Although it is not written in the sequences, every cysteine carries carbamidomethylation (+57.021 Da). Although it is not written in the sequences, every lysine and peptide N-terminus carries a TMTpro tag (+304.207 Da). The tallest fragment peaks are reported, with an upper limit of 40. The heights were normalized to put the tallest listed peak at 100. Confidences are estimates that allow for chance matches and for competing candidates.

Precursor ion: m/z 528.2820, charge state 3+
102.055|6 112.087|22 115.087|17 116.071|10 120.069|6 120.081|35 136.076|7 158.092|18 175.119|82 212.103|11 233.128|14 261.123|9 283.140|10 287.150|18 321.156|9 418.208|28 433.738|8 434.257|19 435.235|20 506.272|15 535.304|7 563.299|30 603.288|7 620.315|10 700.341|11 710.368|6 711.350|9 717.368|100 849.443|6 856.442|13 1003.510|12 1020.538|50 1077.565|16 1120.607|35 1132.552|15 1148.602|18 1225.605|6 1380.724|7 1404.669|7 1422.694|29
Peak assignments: y1 +R 175.119, y3 +PY 435.235, y4 +A 506.272, y5 +N 620.315, y6 +P 717.368, y8 +FR 1020.538, b1 +E 434.257, b2 +E 563.299, b3 +F 710.368, b4++ +R 433.738, b6 +PN 1077.565, b7 +A 1148.602, y1-NH3 158.092, y2-NH3 321.156, y3-NH3 418.208, y5-NH3 603.288, y6-NH3 700.341, y7-NH3 856.442, y8-NH3 1003.510, y9-NH3 1132.552, b4-NH3 849.443, a2 535.304, a7 1120.607, int. PN 212.103, int. PY-CO 233.128, int. PY 261.123, int. PNA 283.140, imm(E) 102.055, imm(R-NH3) 112.087, imm(F) 120.081, imm(Y) 136.076
Best candidate: EEFRPNAPYR, 99%
Chemical formula: C65[13C]7H108N18[15N]2O20; From protein: 4-aminobutyrate aminotransferase, mitochondrial (ABAT, P80404); Protein positions: 368-377; Protein's organism: Homo sapiens; Precursor neutral mass: 1581.824 Da

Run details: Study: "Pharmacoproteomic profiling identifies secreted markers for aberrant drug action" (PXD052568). The sample was prepared from Homo sapiens. Secretome or cell samples prepared by SP3 with trypsin/LysC digestion, TMT or TMTpro labelling, and high-pH reversed-phase fractionation. Nano-LC C18 (50 cm) separation, data-dependent HCD on Q Exactive or Orbitrap Fusion Lumos. Recorded for this sample: strain: HepaRG. The proteins had been digested by trypsin.